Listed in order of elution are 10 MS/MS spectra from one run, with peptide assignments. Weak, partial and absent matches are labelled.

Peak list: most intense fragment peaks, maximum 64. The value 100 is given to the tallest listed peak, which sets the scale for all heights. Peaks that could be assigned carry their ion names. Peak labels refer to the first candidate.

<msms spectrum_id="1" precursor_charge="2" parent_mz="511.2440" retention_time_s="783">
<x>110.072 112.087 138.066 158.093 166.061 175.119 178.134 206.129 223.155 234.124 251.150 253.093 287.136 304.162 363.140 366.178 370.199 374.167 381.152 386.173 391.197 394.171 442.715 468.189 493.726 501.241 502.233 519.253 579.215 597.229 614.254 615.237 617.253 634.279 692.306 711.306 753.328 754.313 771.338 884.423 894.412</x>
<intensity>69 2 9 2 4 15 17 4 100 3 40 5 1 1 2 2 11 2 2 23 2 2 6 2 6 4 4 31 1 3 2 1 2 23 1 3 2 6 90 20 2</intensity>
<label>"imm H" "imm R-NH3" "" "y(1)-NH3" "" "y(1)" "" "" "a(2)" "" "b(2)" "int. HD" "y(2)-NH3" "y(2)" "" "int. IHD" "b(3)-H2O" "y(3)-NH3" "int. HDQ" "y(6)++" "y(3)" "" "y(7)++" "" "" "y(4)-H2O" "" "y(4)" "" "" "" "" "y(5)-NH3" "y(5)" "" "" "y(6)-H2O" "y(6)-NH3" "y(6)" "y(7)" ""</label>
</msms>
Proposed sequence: HIHDQSER (almost certain, 99%)

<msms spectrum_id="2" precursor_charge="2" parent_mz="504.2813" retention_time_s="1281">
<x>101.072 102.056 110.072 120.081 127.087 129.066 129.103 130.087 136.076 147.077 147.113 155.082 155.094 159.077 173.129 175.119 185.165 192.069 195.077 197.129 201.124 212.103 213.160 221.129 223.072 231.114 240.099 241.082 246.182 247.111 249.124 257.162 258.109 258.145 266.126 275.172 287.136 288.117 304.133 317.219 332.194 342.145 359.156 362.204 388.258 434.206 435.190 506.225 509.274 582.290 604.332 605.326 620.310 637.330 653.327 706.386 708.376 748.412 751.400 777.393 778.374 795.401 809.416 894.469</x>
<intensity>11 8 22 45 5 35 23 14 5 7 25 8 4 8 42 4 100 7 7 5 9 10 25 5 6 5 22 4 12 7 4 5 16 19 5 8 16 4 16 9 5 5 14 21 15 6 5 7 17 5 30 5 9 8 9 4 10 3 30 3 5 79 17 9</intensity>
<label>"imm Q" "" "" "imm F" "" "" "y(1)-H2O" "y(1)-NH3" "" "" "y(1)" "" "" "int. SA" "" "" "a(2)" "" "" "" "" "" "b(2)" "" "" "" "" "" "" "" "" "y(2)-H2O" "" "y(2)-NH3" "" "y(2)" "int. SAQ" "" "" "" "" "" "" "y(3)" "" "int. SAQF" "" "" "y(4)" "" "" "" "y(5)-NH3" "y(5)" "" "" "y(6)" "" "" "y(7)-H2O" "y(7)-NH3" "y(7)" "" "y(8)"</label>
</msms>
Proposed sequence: LVSAQFSQK (almost certain, 99%)

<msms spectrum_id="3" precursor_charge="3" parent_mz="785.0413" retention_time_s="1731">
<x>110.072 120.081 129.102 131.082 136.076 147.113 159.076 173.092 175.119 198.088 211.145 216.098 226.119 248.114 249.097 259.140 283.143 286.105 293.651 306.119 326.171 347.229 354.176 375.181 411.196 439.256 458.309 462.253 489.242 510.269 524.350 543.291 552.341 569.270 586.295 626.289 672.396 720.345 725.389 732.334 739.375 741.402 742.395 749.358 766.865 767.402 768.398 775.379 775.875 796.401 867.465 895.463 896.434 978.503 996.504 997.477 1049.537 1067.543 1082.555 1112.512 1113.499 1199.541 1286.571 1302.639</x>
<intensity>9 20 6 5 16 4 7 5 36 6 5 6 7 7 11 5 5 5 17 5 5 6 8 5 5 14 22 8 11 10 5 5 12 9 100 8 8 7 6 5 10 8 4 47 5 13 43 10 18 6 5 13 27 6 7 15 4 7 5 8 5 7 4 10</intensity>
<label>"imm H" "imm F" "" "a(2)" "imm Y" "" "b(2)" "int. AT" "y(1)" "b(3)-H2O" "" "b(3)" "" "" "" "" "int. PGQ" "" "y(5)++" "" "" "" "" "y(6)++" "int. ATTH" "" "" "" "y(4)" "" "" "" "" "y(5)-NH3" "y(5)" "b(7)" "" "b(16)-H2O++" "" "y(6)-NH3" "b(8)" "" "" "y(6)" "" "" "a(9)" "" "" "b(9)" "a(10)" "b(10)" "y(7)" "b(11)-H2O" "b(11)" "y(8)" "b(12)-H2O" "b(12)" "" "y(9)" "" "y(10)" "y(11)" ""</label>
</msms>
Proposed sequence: ASGATTHIGVTASSDTFYPGQER (almost certain, 99%)

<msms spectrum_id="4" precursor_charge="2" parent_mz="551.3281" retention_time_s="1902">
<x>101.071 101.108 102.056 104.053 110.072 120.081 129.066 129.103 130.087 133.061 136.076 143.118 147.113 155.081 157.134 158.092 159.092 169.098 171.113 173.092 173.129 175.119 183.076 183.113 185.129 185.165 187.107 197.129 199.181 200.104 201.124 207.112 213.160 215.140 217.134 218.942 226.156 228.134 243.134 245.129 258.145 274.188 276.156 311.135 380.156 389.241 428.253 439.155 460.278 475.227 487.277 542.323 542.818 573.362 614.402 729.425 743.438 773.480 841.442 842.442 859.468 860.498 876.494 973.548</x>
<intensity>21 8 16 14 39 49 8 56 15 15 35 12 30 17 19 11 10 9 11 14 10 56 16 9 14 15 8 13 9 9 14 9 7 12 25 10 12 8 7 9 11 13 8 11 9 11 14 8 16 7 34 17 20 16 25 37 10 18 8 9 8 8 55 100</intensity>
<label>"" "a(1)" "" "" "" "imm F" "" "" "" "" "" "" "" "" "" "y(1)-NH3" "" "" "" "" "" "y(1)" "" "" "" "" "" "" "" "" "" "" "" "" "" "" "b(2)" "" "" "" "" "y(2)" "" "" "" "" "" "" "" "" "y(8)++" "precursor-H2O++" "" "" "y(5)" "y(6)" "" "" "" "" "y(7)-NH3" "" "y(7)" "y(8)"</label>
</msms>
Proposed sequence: KPFDNLLVR (almost certain, 99%)

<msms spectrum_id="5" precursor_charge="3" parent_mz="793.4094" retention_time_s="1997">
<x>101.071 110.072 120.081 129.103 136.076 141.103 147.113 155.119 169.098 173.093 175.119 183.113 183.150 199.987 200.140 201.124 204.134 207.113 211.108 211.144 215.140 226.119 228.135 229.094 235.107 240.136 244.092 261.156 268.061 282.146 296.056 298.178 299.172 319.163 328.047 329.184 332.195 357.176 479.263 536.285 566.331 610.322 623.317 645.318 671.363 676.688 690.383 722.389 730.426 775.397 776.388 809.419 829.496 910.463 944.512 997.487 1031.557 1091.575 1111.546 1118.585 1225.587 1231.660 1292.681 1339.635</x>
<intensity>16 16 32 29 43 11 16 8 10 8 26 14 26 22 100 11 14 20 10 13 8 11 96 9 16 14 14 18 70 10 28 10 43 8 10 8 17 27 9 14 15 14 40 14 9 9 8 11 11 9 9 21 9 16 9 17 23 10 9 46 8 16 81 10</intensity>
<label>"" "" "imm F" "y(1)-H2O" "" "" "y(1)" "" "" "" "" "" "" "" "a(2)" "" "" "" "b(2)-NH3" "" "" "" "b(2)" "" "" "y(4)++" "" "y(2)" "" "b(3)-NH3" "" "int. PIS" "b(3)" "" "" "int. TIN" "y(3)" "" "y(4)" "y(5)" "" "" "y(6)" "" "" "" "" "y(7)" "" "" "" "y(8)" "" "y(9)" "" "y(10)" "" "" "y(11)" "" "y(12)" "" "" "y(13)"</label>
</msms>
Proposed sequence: NIAPISGTATINNNSTSVSGFANK (highly likely, 90%)

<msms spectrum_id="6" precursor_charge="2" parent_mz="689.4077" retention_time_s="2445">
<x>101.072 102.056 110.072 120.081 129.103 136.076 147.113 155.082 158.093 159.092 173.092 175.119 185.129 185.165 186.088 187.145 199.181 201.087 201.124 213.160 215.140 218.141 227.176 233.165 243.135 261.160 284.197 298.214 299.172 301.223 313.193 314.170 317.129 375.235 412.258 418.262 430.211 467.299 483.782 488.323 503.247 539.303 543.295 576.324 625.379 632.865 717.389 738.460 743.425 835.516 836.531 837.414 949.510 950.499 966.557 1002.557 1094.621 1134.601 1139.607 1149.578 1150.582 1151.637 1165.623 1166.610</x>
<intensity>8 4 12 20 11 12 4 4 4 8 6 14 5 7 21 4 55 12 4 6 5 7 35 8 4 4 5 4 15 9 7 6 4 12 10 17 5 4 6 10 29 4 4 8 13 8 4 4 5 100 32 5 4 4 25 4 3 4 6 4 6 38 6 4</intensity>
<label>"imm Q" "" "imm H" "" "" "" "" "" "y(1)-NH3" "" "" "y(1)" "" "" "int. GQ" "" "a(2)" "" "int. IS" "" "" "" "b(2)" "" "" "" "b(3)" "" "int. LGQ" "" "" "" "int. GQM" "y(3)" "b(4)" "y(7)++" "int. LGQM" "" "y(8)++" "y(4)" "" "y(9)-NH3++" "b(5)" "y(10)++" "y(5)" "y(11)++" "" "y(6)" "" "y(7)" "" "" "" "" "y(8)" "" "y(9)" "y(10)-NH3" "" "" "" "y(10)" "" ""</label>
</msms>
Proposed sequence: LLGQMPLHISLR (almost certain, 99%)

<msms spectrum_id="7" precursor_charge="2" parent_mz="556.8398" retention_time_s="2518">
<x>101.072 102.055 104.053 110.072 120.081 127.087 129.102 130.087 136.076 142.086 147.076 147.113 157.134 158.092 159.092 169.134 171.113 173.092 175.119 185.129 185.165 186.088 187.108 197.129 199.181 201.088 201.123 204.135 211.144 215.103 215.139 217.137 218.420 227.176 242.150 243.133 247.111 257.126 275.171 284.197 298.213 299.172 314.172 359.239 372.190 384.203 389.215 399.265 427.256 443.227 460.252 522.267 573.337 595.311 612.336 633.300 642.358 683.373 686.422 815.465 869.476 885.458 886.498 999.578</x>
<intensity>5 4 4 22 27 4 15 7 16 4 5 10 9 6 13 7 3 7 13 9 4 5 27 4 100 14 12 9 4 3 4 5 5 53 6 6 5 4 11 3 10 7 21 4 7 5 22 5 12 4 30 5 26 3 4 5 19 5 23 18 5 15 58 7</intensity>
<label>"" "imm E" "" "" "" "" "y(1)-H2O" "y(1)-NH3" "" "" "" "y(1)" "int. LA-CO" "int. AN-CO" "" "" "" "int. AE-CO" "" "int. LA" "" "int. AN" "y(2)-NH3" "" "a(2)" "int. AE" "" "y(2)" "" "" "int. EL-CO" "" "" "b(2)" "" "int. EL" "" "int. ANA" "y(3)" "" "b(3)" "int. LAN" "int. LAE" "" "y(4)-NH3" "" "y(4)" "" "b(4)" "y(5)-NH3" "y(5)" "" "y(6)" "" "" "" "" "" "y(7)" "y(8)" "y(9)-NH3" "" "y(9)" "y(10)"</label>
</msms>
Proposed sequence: LLAELLANAGK (almost certain, 99%)

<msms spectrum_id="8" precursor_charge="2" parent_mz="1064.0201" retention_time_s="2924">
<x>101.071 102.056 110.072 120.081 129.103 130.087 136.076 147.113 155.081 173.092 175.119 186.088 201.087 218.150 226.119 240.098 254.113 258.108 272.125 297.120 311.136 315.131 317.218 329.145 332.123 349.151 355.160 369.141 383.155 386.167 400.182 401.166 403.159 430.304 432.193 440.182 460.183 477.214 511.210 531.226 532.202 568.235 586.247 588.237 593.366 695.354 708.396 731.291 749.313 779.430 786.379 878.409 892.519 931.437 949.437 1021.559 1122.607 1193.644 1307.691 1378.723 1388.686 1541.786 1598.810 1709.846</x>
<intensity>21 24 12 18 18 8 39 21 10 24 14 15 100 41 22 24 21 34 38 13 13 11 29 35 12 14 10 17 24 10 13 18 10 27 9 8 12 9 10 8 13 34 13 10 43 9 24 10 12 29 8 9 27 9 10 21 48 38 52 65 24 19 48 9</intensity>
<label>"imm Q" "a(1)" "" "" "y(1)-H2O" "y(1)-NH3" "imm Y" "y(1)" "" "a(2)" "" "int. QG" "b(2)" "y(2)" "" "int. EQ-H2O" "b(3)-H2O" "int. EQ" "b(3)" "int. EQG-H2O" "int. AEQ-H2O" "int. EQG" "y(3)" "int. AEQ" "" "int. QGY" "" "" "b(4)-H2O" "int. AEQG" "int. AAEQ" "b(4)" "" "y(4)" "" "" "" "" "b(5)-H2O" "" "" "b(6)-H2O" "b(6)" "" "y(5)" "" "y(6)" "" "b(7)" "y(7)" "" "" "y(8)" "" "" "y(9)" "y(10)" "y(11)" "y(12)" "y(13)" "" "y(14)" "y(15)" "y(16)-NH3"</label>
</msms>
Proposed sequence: EAAEQGYANATELADYLVAK (almost certain, 99%)

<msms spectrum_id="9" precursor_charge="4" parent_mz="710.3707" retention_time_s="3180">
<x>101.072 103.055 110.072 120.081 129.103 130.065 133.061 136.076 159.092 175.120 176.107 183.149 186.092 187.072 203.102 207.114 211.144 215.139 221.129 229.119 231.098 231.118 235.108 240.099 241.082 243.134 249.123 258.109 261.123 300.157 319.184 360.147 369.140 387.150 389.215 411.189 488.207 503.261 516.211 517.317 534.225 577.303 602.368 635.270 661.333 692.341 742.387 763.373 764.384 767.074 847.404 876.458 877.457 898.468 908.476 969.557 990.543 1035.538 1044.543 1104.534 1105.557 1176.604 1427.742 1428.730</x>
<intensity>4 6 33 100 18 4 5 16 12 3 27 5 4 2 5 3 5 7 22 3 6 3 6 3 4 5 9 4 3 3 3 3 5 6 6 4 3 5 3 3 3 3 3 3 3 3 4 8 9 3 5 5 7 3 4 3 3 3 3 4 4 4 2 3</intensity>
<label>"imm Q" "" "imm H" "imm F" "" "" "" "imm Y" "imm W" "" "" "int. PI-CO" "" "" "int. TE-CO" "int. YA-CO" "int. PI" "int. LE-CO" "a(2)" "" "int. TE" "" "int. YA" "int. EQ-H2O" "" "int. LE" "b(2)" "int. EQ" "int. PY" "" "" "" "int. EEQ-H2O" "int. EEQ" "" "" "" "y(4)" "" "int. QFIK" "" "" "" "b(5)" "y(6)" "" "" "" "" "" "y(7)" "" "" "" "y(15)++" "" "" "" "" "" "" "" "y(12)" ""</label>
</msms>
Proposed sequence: FTEEQFIKPYKPILEQWSAHYAL (about even, 45%); alternatively FTEEQFIKPYKPLLEQWSAHYAL (about even, 45%)
The sequence fits with Ile and with Leu.

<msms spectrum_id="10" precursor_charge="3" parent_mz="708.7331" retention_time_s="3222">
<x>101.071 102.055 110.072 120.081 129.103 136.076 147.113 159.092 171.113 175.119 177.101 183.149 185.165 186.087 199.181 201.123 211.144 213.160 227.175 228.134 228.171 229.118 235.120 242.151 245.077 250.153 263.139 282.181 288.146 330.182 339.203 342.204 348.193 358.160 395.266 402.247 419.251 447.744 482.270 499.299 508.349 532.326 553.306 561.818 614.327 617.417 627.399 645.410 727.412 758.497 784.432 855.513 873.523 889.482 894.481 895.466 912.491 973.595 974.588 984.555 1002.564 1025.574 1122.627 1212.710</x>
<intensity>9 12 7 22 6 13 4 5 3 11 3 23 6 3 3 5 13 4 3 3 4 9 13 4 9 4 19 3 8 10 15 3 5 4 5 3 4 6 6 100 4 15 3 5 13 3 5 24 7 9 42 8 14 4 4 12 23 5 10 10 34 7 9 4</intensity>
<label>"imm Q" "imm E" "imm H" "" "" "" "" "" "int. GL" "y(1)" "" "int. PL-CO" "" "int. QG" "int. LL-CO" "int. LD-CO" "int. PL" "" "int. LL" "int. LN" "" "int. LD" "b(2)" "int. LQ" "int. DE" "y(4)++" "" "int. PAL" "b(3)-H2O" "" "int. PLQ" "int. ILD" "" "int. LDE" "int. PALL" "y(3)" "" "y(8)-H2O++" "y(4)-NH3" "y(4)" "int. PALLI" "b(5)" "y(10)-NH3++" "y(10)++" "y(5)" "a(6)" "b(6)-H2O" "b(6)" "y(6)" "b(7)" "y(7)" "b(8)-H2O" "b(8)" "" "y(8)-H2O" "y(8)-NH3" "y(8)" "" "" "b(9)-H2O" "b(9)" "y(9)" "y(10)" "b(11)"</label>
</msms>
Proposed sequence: HPALLILDEPLQGLDPLNR (almost certain, 99%)

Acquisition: The peptides come from proteins digested with trypsin. MS used: Q Exactive.